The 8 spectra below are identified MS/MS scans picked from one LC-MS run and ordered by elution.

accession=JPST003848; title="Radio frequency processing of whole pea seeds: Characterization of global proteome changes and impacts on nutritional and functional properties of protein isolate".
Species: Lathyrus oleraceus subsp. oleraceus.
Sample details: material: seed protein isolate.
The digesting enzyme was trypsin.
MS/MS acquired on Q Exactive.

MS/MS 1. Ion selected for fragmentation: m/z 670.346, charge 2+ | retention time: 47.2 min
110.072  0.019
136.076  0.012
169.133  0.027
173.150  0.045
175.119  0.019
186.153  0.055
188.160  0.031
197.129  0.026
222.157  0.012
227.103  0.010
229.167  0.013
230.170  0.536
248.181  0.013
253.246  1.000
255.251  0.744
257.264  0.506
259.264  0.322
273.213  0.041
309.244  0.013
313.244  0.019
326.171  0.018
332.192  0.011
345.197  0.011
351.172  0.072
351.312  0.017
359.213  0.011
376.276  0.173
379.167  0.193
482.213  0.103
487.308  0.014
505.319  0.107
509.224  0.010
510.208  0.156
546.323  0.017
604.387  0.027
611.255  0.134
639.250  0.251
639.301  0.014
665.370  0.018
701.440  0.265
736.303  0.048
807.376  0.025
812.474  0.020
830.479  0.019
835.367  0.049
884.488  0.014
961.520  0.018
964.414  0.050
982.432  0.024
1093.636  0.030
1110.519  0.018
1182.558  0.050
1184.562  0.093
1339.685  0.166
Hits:
* [+229.1629]-C[+45.9877]MEPVEK[+229.1629] (prob. 0.90)
Marked peaks: intact tag (230.17); internal-EPV (326.17); a1 (351.17); y1 (376.28); b1 (379.17); a2 (482.21); y2-H2O (487.31); y2 (505.32); b2 (510.21); y3 (604.39); a3 (611.26); b3 (639.25); y4 (701.44); b4 (736.30); a5 (807.38); y5-H2O (812.47); y5 (830.48); b5 (835.37); y6 (961.52); b6 (964.41); prec (1339.69)

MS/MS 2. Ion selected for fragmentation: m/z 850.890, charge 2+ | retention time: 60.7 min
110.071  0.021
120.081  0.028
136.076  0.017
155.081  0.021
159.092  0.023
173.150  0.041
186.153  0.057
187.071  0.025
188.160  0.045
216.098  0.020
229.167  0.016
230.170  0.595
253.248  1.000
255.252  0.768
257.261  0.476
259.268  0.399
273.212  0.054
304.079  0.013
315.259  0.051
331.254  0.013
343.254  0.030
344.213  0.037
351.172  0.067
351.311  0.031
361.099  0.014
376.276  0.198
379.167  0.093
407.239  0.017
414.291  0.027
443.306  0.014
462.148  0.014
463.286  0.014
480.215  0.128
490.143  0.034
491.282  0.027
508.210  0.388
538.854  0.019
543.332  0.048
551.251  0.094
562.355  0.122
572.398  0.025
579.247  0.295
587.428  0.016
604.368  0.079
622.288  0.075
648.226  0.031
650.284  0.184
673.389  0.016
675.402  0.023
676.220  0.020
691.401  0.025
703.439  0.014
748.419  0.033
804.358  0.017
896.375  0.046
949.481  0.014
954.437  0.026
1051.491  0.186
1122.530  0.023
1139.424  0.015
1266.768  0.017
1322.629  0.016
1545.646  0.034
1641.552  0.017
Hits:
* [+229.1629]-C[+45.9877]EAAPGC[+45.9877]GEWK[+229.1629] (prob. 0.90)
Marked peaks: imm W (159.09); intact tag (230.17); internal-PGC[+45.9877] (304.08); a1 (351.17); internal-PGC[+45.9877]G (361.10); y1 (376.28); b1 (379.17); a2 (480.22); internal-PGC[+45.9877]GE (490.14); b2 (508.21); a3 (551.25); y2 (562.36); b3 (579.25); a4 (622.29); b4 (650.28); y3-H2O (673.39); internal-PGC[+45.9877]GEW (676.22); y3 (691.40); y4 (748.42); b6 (804.36); y6 (954.44); y7 (1051.49); y8 (1122.53); b9 (1139.42)

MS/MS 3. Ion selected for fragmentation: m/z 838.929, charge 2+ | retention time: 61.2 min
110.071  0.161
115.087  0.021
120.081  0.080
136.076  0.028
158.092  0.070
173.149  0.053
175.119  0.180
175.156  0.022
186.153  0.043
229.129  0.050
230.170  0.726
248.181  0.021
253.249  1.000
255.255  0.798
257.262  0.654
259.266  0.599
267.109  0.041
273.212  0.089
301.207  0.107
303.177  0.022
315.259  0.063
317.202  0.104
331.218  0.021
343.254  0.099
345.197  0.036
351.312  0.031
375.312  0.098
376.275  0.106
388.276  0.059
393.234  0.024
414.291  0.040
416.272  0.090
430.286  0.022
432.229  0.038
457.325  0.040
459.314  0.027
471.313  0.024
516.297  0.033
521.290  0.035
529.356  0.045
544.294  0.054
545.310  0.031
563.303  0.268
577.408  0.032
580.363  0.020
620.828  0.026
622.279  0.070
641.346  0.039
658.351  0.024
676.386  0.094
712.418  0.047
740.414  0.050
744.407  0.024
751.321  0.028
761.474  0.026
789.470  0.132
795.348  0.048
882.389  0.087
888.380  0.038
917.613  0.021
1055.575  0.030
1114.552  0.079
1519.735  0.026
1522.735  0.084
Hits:
* [+229.1629]-AFDLLHEGQC[+45.9877]LR (prob. 0.90)
Marked peaks: imm H (110.07); imm F (120.08); y1-NH3 (158.09); y1 (175.12); intact tag (230.17); a1 (273.21); b1 (301.21); b3 (563.30); b9²⁺ (620.83); y5 (622.28); b4 (676.39); y6 (751.32); a5 (761.47); b5 (789.47); y7 (888.38); b7 (1055.58); y9 (1114.55)

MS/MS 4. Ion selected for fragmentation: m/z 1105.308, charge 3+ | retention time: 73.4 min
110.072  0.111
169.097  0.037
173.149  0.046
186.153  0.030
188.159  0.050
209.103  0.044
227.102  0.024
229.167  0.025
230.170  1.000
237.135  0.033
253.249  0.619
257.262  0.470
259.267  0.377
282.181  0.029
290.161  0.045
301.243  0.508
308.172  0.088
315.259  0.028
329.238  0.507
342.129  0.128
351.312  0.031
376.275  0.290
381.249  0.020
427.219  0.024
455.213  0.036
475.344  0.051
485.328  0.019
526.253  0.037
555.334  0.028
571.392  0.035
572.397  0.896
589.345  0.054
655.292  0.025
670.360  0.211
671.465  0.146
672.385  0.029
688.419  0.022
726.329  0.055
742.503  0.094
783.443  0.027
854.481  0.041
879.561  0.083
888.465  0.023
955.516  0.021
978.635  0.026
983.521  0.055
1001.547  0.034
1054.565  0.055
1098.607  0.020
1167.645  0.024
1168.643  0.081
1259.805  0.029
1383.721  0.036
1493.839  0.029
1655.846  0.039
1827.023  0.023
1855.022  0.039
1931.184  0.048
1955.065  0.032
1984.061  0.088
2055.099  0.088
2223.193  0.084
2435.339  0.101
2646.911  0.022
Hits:
* (tmt)-VPEDLAEAITDNK(tmt)EAPAIVHAVPVK(tmt) (prob. 0.99)
Marked peaks: imm H (110.07); internal-AP (169.10); internal-HA (209.10); internal-PE (227.10); intact tag (230.17); internal-VH (237.14); internal-PAI (282.18); a1 (301.24); internal-VHA (308.17); b1 (329.24); internal-PED (342.13); y1 (376.28); internal-PAIV (381.25); internal-PEDL (455.21); y2 (475.34); internal-PEDLA (526.25); b3 (555.33); y3 (572.40); internal-PAIVHA (589.35); internal-PEDLAE (655.29); b4 (670.36); y4 (671.47); internal-NK(tmt)EA (672.39); y5 (742.50); b5 (783.44); b6 (854.48); y6 (879.56); y7 (978.64); b7 (983.52); b8 (1054.57); b9 (1167.65); b18²⁺ (1168.64); y10 (1259.81); b11 (1383.72); a13 (1827.02); b13 (1855.02); y14 (1931.18); b14 (1984.06); b15 (2055.10); b17 (2223.19); b19 (2435.34)

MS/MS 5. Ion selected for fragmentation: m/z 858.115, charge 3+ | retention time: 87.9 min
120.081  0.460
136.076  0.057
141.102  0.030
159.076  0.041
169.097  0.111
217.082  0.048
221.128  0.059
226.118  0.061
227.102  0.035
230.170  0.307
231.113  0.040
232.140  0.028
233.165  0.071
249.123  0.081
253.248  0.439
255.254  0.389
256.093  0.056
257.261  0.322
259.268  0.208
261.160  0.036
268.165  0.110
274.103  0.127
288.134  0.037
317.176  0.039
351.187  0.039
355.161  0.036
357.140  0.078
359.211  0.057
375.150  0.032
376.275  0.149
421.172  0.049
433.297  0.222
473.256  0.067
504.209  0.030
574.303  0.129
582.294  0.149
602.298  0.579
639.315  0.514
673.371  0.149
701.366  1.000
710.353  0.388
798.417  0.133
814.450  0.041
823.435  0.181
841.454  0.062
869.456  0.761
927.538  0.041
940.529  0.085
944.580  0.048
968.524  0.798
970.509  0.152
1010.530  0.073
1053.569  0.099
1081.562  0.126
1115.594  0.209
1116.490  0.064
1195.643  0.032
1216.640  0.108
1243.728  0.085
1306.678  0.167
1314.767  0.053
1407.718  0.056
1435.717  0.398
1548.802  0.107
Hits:
* [+229.1629]-ENEVPAVFTGDTLFIAGC[+45.9877]GK[+229.1629] (prob. 0.90)
Marked peaks: imm F (120.08); internal-PA-CO (141.10); internal-TG (159.08); internal-PA (169.10); internal-DT (217.08); internal-FT-CO (221.13); intact tag (230.17); internal-FT-H2O (231.11); internal-LF-CO (233.17); internal-FT (249.12); internal-TGD-H2O (256.09); internal-LF (261.16); internal-VPA (268.17); internal-TGD (274.10); b1 (359.21); internal-TGDT (375.15); y1 (376.28); internal-FTGD (421.17); y2 (433.30); b2 (473.26); a3 (574.30); y3 (582.29); b3 (602.30); y4 (639.32); a4 (673.37); b4 (701.37); y5 (710.35); b5 (798.42); y6 (823.44); b6 (869.46); a7 (940.53); b7 (968.52); y7 (970.51); b8 (1115.59); b9 (1216.64)

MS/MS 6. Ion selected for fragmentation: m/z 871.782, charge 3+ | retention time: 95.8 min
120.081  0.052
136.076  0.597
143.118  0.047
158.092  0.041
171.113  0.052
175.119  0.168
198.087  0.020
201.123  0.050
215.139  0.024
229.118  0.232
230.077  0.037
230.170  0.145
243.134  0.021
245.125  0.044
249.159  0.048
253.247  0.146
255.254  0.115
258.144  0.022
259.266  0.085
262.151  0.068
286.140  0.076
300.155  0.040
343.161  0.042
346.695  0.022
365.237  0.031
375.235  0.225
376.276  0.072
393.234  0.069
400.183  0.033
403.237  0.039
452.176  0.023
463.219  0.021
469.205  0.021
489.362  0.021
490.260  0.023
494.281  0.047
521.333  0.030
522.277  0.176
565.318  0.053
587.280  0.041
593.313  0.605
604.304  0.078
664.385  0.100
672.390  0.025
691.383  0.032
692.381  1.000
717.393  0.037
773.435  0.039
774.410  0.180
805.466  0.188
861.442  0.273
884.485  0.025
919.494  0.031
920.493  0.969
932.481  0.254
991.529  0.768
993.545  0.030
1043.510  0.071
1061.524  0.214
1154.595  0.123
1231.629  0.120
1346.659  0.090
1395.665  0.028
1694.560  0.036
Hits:
* (tmt)-YEAVIDAYLDGLEASGLNDLSR (prob. 0.99)
Marked peaks: imm Y (136.08); internal-AV-CO (143.12); y1-NH3 (158.09); internal-AV (171.11); y1 (175.12); internal-LS (201.12); internal-LE-CO (215.14); internal-ID (229.12); internal-ND (230.08); intact tag (230.17); internal-LE (243.13); y2-NH3 (245.13); internal-SGL (258.14); y2 (262.15); internal-LDG (286.14); internal-EAV (300.16); internal-LND (343.16); a1 (365.24); y3 (375.24); b1 (393.23); internal-GLND (400.18); internal-IDAY (463.22); y4 (490.26); a2 (494.28); b2 (522.28); a3 (565.32); y5-NH3 (587.28); b3 (593.31); y5 (604.30); a4 (664.39); b4 (692.38); y6 (717.39); y7 (774.41); b5 (805.47); y8 (861.44); b6 (920.49); y9 (932.48); b7 (991.53); y10-H2O (1043.51); y10 (1061.52); b8 (1154.60); y12 (1231.63); y13 (1346.66)

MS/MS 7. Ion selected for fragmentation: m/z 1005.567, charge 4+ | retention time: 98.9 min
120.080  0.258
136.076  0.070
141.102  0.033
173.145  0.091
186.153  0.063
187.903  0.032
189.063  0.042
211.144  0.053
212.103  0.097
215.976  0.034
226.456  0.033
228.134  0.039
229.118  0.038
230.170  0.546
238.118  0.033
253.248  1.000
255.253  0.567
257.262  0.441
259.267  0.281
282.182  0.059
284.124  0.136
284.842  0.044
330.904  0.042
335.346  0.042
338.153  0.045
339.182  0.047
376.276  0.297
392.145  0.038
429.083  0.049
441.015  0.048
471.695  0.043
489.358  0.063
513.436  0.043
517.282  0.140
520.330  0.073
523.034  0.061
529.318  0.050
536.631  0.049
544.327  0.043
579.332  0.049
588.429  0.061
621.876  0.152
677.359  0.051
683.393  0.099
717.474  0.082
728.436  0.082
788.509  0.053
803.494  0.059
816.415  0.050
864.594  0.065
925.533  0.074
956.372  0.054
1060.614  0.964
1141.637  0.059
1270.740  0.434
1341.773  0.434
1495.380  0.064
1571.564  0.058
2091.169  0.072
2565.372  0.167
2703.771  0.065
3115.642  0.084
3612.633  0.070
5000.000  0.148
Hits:
* [+229.1629]-TADAK[+229.1629]DPLAIPADLGFDEDC[+45.9877]K[+229.1629]IVVAEVIK[+229.1629] (prob. 0.90)
Marked peaks: imm F (120.08); intact tag (230.17); internal-PLA (282.18); internal-PAD (284.12); y1 (376.28); internal-FDE (392.15); y2 (489.36); b3 (517.28); internal-DAK[+229.1629] (544.33); b7²⁺ (579.33); y3 (588.43); y4 (717.47); y5 (788.51); y10²⁺ (803.49); y12²⁺ (925.53); b6 (1060.61); y16²⁺ (1141.64); b8 (1270.74); b9 (1341.77); y19 (2565.37); b23-NH3 (3115.64)

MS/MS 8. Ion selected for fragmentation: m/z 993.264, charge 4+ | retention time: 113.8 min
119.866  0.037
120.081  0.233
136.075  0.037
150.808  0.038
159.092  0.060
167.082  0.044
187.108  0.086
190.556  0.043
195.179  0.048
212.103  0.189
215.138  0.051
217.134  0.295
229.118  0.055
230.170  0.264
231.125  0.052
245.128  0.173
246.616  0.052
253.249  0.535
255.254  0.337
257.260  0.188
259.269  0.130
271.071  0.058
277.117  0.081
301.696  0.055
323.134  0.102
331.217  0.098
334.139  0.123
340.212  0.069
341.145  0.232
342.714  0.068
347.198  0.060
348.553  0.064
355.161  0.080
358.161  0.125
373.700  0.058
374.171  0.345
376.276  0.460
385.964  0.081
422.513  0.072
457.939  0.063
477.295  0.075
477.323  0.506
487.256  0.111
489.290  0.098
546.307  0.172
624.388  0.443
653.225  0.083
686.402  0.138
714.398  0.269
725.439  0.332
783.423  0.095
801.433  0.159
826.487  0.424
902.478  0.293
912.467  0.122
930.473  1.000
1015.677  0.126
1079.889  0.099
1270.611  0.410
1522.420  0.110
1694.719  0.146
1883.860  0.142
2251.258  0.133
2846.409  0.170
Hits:
* (tmt)-TGTGPASEPNEPFELFADVDASVLDELLTTFTK(tmt) (prob. 0.90)
Marked peaks: imm F (120.08); internal-SV (187.11); internal-PN (212.10); internal-LT (215.14); internal-PF-CO (217.13); internal-LD (229.12); intact tag (230.17); internal-PF (245.13); internal-FE (277.12); internal-EPN-H2O (323.13); b1 (331.22); internal-FAD (334.14); internal-EPN (341.15); internal-LDE (358.16); internal-EPF (374.17); y1 (376.28); y2 (477.32); internal-PFEL (487.26); b3 (489.29); b4 (546.31); y3 (624.39); a6 (686.40); b6 (714.40); y4 (725.44); b7-H2O (783.42); b7 (801.43); y5 (826.49); a8 (902.48); b8-H2O (912.47); b8 (930.47); b11 (1270.61)